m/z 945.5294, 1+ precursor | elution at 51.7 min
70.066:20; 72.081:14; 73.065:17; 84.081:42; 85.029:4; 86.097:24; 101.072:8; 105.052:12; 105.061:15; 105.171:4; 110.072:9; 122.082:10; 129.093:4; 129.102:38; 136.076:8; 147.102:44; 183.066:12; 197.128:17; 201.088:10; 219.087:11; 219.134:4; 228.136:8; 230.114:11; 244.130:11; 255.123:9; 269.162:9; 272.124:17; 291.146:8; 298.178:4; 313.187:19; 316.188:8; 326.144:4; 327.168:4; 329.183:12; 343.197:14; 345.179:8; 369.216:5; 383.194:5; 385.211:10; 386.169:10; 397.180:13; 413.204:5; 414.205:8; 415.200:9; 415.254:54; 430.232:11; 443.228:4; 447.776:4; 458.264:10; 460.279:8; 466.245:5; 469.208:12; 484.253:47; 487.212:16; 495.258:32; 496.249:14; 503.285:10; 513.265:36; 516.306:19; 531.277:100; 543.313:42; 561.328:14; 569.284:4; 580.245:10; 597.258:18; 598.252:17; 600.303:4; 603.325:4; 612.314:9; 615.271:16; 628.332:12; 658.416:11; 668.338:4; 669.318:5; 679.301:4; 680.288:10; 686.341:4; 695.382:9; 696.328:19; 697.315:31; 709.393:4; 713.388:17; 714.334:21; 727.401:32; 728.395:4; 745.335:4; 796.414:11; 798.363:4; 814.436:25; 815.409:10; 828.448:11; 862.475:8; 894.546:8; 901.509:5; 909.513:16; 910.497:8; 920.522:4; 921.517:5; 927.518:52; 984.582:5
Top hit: KDVSTPVSL
Confidence: almost certain
Modified residues: none | Error: +4.5 ppm | Share of listed intensity explained: 36% | Bonds covered: 7 of 8 | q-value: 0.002 | Neutral mass: 944.522 Da | Residues whose order the peaks leave open: K1-D2
Annotated peaks: y2 = 219.134 | y4 = 415.254 | y5 = 516.306 | y6 = 603.325 | b2 = 244.130 | b3 = 343.197 | b4 = 430.232 | b5 = 531.277 | b6 = 628.332 | b7 = 727.401 | b8 = 814.436 | b4-NH3 = 413.204 | b5-H2O = 513.265 | b7-H2O = 709.393 | b8-H2O = 796.414 | a5 = 503.285 | prec-H2O = 927.518 | int(TPV) = 298.178 | int(VSTP) = 385.211 | imm. P = 70.066 | imm. V = 72.081 | imm. K-NH3 = 84.081 | imm. L/I = 86.097

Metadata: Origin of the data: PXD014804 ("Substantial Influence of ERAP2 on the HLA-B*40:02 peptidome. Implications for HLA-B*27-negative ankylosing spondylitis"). The analysed material came from Homo sapiens. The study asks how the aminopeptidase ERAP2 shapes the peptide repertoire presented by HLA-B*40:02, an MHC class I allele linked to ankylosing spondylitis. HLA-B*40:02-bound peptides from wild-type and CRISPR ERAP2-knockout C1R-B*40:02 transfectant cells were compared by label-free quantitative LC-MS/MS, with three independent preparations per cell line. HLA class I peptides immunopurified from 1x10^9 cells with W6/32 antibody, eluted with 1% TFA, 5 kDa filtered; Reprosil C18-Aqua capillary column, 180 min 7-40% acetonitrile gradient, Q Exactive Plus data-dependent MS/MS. Conditions of this sample: strain: HMy2.C1R transfected with HLA-B*40:02; material: B lymphoblastoid cells; extract: HLA class I-bound peptides (W6/32 immunoaffinity, acid elution). Digestion enzyme: none used. Fragmentation technique: HCD.